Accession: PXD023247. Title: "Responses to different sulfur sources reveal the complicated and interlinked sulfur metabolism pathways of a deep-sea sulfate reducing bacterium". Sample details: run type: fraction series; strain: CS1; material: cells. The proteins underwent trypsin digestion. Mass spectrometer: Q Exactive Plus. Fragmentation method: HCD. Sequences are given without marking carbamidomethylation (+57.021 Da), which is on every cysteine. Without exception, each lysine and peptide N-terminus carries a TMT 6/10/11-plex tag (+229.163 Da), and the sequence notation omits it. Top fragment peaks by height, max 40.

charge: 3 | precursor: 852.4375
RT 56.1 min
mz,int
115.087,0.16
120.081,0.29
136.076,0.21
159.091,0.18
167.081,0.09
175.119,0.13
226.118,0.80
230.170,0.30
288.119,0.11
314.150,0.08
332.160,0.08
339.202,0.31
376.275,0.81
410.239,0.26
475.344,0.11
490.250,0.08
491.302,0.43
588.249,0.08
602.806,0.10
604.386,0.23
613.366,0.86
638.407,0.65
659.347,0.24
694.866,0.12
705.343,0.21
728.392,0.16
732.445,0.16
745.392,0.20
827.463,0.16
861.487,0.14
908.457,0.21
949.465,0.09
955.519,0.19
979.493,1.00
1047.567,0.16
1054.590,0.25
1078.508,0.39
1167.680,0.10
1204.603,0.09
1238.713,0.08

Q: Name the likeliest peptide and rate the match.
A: MQESPFEPSFVWEQIDK
Match confidence: 99%
Close rivals: none

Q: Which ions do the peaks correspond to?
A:
m/z 120.081: immonium F
m/z 159.091: immonium W
m/z 230.170: intact tag
m/z 314.150: SPF-18 internal
m/z 332.160: SPF internal
m/z 376.275: y1
m/z 491.302: y2
m/z 604.386: y3
m/z 705.343: b4
m/z 732.445: y4
m/z 861.487: y5
m/z 949.465: b6
m/z 1047.567: y6
m/z 1078.508: b7
Probable co-eluting peptide: AELSDYAPQLAIVQVDPEVIR (3+), giving y1 175.119, y5 613.366, y6 728.392, b5 745.392, y7 827.463, b6 908.457, y8 955.519, b7 979.493, y9 1054.590, y10 1167.680, b9 1204.603, y11 1238.713